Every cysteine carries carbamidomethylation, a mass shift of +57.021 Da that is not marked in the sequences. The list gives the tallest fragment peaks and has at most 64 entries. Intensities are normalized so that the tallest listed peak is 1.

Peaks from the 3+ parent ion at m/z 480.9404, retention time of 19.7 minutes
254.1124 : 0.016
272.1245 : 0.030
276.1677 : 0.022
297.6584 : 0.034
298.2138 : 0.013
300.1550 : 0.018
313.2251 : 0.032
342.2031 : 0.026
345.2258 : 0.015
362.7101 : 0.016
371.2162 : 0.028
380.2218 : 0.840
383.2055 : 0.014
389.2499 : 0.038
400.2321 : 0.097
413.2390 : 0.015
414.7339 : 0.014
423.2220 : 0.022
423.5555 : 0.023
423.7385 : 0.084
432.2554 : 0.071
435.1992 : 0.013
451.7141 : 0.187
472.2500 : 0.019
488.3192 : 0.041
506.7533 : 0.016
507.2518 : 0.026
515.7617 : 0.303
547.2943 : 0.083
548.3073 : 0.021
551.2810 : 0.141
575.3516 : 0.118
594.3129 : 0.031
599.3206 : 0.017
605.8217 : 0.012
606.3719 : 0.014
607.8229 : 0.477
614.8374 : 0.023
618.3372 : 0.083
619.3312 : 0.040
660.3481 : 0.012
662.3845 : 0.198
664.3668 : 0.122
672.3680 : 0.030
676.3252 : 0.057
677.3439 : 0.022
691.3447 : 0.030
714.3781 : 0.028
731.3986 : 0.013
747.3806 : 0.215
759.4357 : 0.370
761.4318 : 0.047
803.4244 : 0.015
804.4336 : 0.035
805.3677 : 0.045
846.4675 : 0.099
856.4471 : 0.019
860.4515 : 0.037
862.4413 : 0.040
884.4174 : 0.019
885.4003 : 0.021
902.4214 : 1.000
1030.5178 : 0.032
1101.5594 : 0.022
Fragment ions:
y3 +LGR 345.23
y4 +S 432.26
y6 +ED 676.33
y7 +E 805.37
y8 +P 902.42
y8²⁺ 451.71
y9 +K 1030.52
y9²⁺ 515.76
y10 +A 1101.56
y10²⁺ 551.28
y11²⁺ +L 607.82
y12²⁺ +I 664.37
y8-H2O 884.42
y8-NH3 885.40
y9-H2O²⁺ 506.75
y9-NH3²⁺ 507.25
int. ILA 298.21
int. LAK 313.23
Interpretation: LILAKPEEDSLGR
P(correct): 0.99
Theoretical neutral mass: 1439.7984 Da
Mass error: +0.7 ppm
Backbone bonds with an ion: 9 of 12
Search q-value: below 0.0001
From protein: Aminopeptidase (MXAN_7158, Q1CWF2)
Residues: 320-332
Precursor neutral mass: 1439.799 Da
Stretches of unproven order: E8-D9, L11-R13

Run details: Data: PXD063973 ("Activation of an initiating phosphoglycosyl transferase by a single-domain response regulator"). The sample was obtained from Myxococcus xanthus DK 1622. Conditions of this sample: strain: DK1622 background; material: cells. Protease used: trypsin. Fragmentation was carried out by HCD, with Orbitrap Exploris 480 as the instrument.